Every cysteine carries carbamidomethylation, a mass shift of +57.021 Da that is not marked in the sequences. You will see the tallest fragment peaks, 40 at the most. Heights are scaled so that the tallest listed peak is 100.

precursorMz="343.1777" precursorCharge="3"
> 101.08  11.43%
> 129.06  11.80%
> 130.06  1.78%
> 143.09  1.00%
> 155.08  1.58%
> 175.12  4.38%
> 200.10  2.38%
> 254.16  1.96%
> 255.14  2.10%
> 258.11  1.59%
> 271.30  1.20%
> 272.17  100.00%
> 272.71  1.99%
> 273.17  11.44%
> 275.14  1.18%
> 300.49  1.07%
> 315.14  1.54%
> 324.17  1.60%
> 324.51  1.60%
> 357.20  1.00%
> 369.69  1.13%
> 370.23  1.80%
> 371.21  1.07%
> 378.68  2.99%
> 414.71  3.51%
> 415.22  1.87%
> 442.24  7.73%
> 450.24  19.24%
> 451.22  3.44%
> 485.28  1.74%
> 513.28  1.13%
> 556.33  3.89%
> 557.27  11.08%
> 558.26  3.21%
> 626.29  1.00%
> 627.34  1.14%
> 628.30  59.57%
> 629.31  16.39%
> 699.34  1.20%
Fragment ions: 175.12 -> y1, 272.17 -> y2, 450.24 -> y8^2+, 300.49 -> y8^3+, 255.14 -> y2-NH3, 273.17 -> y2 M+1
Peptide: QVGDNLEPR
Conf.: likely, 70%
Runners-up: GAADAVRDPR (long shot, 15%); none of these (long shot, 15%)
The evidence is split between these peptides.

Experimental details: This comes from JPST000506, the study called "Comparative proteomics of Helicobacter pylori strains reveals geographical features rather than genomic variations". Sample conditions: organism: Helicobacter pylori. The protein sample was treated with trypsin for digestion.